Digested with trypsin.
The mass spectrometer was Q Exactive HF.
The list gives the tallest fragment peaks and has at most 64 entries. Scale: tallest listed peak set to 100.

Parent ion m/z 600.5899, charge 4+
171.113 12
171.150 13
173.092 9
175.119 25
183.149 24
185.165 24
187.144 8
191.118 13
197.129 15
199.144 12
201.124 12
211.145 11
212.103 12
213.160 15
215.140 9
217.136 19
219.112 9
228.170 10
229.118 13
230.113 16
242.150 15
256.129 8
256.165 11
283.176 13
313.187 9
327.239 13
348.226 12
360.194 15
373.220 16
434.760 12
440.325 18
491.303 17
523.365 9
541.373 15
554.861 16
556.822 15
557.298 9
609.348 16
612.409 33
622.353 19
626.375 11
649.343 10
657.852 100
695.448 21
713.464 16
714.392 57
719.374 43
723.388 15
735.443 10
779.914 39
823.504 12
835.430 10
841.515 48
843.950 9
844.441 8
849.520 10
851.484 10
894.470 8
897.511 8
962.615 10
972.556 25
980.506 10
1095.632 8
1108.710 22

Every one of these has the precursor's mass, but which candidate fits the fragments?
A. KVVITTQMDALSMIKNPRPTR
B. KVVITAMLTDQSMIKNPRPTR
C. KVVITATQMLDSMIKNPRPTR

C; KVVITATQMLDSMIKNPRPTR. Counting the matched b and y ions gives 11 for A, 13 for B and 20 for C.

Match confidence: near certain
Fragment matches: 171.150 is int(VV-CO) | 173.092 is int(TA) | 175.119 is y1 | 185.165 is int(VI-CO) | 187.144 is int(IT-CO) | 197.129 is int(IT-H2O) | 199.144 is int(VV) | 201.124 is int(LD-CO) | 211.145 is b2-NH3 | 212.103 is int(NP) | 213.160 is int(VI) | 215.140 is int(IT) | 228.170 is b2 | 229.118 is int(LD) | 230.113 is int(TQ) | 327.239 is b3 | 348.226 is b7-H2O^2+ | 373.220 is y3 | 434.760 is y7^2+ | 440.325 is b4 | 491.303 is y8^2+ | 523.365 is b5-H2O | 541.373 is b5 | 556.822 is y9^2+ | 609.348 is y5-NH3 | 612.409 is b6 | 626.375 is y5 | 649.343 is y11-NH3^2+ | 657.852 is y11^2+ | 695.448 is b7-H2O | 713.464 is b7 | 714.392 is y12^2+ | 723.388 is y6-NH3 | 779.914 is y13^2+ | 823.504 is b8-H2O | 835.430 is y14-NH3^2+ | 841.515 is b8 | 843.950 is y14^2+ | 851.484 is y7-NH3 | 894.470 is y15^2+ | 972.556 is b9 | 980.506 is y17^2+